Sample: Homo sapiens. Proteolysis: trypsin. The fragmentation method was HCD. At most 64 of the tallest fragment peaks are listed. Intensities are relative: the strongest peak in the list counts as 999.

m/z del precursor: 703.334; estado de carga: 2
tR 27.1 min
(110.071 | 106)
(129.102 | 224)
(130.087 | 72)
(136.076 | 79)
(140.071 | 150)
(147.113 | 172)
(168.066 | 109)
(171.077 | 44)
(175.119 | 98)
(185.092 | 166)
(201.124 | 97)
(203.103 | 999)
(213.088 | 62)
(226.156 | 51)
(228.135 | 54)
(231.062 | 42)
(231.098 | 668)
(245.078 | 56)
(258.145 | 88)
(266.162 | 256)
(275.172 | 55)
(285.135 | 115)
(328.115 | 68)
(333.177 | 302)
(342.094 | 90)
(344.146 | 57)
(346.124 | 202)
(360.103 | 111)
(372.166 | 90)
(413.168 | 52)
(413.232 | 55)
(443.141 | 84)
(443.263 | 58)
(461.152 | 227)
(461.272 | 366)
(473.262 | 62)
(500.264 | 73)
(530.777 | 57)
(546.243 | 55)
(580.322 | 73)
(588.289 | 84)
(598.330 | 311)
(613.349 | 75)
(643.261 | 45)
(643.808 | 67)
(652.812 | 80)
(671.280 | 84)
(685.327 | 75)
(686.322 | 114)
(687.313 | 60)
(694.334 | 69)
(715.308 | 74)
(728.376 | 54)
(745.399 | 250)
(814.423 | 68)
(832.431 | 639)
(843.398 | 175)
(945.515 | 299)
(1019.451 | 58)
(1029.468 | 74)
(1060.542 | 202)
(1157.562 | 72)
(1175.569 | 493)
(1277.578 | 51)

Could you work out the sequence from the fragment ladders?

Charge 2+ and m/z 703.334 put the neutral mass of the precursor at 1404.653 Da.

y series | from C-terminus | start H2O + H+ (19.018):
y1 147.113: +128.095 = K
y 333.177: +186.064 = perhaps W, or A + D, or E + G (order unknown)
y 461.272: +128.095 = K
y 598.330: +137.058 = H
y 745.399: +147.069 = F
y 832.431: +87.032 = S
y 945.515: +113.084 = L/I
y 1060.542: +115.027 = D
y 1175.569: +115.027 = D
Whole peptide (MH+) minus the last y ion: 230.09 = perhaps E + T, or M + V (order unknown)

b ladder, starting at 1.007 for a proton, read from the N-terminus:
b2 231.098: +230.091 = perhaps E + T, or M + V (order unknown)
b3 346.124: +115.026 = D
b4 461.152: +115.028 = D

These singly charged ions give only part of the sequence: <gap 230.091>DDLSFHK<gap 186.064>K. Mass does not tell L from I, so L stands for either.

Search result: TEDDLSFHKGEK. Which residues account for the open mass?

TE weighs 230.090, for the gap of 230.091.
GE weighs 186.064, for the gap of 186.064.
Whole peptide: calculated 1404.652 Da, measured 1404.653.

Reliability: 99%
Ion assignments: immonium H = 110.071; y1-H2O = 129.102; y1-NH3 = 130.087; y1 = 147.113; int. LS = 201.124; a2 = 203.103; b2-H2O = 213.088; int. DD = 231.062; b2 = 231.098; int. ED = 245.078; y2-H2O = 258.145; int. HK = 266.162; int. FH = 285.135; b3-H2O = 328.115; y3 = 333.177; int. EDD-H2O = 342.094; int. DDL = 344.146; b3 = 346.124; int. EDD = 360.103; int. SFH = 372.166; int. FHK = 413.232; b4-H2O = 443.141; y4-H2O = 443.263; b4 = 461.152; y4 = 461.272; y8++ = 473.262; int. SFHK = 500.264; y9++ = 530.777; y5-H2O = 580.322; y10++ = 588.289; y5 = 598.330; b6-H2O = 643.261; y11-H2O++ = 643.808; y11++ = 652.812; precursor-H2O++ = 694.334; y6-NH3 = 728.376; y6 = 745.399; y7-H2O = 814.423; y7 = 832.431; y8 = 945.515; y9 = 1060.542; y10-H2O = 1157.562; y10 = 1175.569